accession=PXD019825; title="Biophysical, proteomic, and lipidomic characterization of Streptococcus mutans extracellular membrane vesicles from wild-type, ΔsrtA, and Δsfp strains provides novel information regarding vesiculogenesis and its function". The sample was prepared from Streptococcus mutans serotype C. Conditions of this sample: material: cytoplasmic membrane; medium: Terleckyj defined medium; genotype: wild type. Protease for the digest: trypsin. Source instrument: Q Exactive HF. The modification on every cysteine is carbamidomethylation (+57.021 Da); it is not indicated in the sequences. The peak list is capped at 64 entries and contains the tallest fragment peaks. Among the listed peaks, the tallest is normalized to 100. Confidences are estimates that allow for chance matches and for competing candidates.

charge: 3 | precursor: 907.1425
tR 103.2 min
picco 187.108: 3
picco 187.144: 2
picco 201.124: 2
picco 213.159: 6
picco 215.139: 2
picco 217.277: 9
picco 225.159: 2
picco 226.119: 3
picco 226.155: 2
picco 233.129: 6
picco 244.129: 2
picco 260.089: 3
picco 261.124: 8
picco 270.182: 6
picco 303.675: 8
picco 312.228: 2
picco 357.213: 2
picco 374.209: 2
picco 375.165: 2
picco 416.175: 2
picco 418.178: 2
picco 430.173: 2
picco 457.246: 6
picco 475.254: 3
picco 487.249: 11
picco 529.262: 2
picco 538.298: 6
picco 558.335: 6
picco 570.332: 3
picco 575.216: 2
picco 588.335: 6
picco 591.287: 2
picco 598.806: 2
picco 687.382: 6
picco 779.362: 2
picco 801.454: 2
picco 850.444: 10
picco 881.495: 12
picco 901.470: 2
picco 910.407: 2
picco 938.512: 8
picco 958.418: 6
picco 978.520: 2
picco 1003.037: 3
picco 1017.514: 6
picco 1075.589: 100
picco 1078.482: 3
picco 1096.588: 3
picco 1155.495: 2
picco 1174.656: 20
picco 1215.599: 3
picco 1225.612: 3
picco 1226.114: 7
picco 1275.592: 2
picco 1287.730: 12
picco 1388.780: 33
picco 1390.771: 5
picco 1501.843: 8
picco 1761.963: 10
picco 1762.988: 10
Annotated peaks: 558.335 is y5, 687.382 is y6 +E, 850.444 is y7 +Y, 978.520 is y8 +K, 1075.589 is y9 +P, 538.298 is y9 2+, 1174.656 is y10 +V, 1287.730 is y11 +L, 1388.780 is y12 +T, 1761.963 is y15 +PYI, 881.495 is y15 2+, 938.512 is y16 2+ +N, 1003.037 is y17 2+ +E, 1225.612 is y21 2+, 270.182 is b3 +LGV, 357.213 is b4 +S, 529.262 is b6 +GD, 958.418 is b9 +WEN, 901.470 is prec-NH3 3+, 187.108 is int VS, 187.144 is int IT-CO, 213.159 is int LV, 215.139 is int IT, 226.119 is int GVS-H2O, 226.155 is int PK, 233.129 is int PY-CO, 244.129 is int GVS, 260.089 is int SGD, 261.124 is int PY, 374.209 is int PYI, 375.165 is int NPY, 430.173 is int WEN, 475.254 is int PYIT, 588.335 is int PYITL, 1226.114 is y21 2+ iso1
Best candidate: LGVSGDWENPYITLVPKYEAAQIR 99%
PTMs: none | Precursor mass error: +1.5 ppm | Matched intensity: 76% | Bond coverage: 14 of 23 | From protein: Isoleucine--tRNA ligase (ileS, Q8DVD3) | Residues: 142-165 | Taxon: Streptococcus mutans | Precursor neutral mass: 2718.406 Da | Residues whose order the peaks leave open: L1-V3, G5-D6, P10-I12, A20-R24